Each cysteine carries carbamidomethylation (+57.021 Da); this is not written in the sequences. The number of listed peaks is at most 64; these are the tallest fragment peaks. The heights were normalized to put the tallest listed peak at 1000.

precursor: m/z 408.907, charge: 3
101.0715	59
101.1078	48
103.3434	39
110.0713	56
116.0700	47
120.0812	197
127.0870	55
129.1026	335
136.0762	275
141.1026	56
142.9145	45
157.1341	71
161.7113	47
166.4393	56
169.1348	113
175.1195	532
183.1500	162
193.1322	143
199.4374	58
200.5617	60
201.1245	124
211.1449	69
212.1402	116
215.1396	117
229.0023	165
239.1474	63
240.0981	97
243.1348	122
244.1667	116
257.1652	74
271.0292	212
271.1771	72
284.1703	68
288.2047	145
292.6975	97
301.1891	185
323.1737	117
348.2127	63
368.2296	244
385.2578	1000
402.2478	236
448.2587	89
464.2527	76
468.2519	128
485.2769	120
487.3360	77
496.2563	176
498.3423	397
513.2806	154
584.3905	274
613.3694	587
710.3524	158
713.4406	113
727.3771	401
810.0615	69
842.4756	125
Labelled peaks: 175.1195 y1, 288.2047 y2, 385.2578 y3, 193.1322 y3 2+, 498.3423 y4, 613.3694 y5, 257.1652 b2, 513.2806 b4, 727.3771 b6, 271.1771 y2-NH3, 368.2296 y3-NH3, 348.2127 y6-NH3 2+, 120.0812 b2-H2O 2+, 496.2563 b4-NH3, 710.3524 b6-NH3, 101.1078 a1, 183.1500 internal-IP-CO, 211.1449 internal-IP, 101.0715 imm. Q
Likeliest peptide: KQQQVDIPLR
Match confidence: confident, 99%
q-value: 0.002; Organism: Homo sapiens; Precursor neutral mass: 1223.699 Da

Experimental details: The sample under study is from Homo sapiens. Experimental condition: strain: HepG2; material: cell lysate; extract: biotinylated RNA probe streptavidin pull-down; fraction: gel band 04. The enzyme used for digestion was trypsin. The instrument in this experiment was Orbitrap Fusion Lumos.